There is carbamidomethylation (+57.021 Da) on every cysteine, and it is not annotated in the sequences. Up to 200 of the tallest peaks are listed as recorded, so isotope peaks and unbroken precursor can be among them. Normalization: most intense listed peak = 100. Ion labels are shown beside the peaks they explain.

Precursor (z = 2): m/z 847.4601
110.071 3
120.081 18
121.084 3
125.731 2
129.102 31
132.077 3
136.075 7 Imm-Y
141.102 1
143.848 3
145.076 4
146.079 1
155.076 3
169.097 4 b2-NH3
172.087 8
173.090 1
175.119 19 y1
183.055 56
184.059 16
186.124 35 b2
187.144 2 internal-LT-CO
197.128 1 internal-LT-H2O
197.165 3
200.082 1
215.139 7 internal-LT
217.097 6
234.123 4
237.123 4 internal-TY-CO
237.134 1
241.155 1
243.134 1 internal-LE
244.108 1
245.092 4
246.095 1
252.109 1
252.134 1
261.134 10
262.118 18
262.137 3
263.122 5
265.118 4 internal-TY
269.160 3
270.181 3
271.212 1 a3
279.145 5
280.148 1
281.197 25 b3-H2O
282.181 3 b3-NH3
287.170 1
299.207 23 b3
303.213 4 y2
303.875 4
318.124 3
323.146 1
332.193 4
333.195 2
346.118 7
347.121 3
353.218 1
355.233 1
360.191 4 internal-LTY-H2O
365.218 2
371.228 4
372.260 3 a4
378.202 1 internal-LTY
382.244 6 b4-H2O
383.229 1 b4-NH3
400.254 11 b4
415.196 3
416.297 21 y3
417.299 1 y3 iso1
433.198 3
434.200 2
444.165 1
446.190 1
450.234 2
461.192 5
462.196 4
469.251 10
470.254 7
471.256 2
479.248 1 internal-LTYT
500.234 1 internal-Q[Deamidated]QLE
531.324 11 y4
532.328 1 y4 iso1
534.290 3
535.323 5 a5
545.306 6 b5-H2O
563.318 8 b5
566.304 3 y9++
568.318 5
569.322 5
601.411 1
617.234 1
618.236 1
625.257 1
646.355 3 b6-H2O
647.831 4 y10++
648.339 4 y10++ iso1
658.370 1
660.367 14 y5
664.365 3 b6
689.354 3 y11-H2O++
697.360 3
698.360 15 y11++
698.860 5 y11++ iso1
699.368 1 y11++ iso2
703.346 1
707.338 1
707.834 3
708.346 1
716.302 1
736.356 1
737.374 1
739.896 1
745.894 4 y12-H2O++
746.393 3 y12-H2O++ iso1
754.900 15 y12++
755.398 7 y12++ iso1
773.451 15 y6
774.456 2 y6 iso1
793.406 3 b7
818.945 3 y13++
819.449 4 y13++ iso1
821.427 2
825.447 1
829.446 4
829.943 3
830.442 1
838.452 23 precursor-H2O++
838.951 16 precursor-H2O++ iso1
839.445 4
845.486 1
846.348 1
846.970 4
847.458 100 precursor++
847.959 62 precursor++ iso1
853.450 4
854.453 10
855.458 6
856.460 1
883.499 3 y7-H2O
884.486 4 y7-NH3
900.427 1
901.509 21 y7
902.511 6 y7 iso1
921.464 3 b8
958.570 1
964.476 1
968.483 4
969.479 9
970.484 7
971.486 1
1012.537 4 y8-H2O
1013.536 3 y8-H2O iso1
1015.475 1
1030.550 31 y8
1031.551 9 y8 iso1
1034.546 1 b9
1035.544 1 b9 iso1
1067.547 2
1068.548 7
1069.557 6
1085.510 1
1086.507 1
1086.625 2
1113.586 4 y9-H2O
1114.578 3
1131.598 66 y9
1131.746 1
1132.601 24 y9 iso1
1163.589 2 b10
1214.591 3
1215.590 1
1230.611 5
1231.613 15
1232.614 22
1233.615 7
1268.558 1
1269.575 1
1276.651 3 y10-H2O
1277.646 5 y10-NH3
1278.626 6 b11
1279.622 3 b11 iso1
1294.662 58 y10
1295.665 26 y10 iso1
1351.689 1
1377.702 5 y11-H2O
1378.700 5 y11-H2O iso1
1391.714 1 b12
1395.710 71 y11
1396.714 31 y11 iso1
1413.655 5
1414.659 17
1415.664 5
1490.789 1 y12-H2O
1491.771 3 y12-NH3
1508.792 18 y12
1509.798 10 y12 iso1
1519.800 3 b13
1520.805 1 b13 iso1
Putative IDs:
1) GKLTYTQ[Deamidated]QLEDLKR [firm, 99%]
PTMs: deamidation on Q7
Theoretical neutral mass: 1692.9046 Da
Explained intensity: 65%
Order not fixed by the main ion series: none

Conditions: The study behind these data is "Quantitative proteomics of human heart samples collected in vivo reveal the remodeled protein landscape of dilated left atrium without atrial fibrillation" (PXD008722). The biological material was derived from Homo sapiens. Sample details: material: right atrium biopsy; clinical group: mitral valve regurgitation; fraction: 9. Peptides were generated by digestion with trypsin. Measured on Q Exactive (HCD).